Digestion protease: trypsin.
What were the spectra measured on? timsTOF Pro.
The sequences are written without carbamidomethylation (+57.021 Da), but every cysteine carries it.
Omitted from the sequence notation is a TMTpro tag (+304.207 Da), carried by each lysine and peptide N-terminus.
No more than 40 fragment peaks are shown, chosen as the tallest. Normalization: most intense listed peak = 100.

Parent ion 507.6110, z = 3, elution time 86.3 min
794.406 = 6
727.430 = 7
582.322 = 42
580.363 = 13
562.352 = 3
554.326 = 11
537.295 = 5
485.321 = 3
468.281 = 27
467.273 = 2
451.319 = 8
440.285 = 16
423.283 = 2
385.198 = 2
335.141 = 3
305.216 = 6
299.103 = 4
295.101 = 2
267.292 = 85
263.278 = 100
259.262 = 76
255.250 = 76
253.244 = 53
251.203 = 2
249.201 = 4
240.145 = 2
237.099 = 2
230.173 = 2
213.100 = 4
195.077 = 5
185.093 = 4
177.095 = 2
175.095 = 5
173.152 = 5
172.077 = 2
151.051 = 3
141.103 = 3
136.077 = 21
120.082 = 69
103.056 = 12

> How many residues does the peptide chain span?
Residues: 7.

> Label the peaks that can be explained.
451.32 [y1], 580.36 [y2], 727.43 [y3], 468.28 [b1], 582.32 [b2], 794.41 [b4], 562.35 [y2-H2O], 440.29 [a1], 554.33 [a2], 120.08 [imm(F)], 136.08 [imm(Y)], 305.22 [tag ion]

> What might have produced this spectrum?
{"YNPDFEK": "secure"}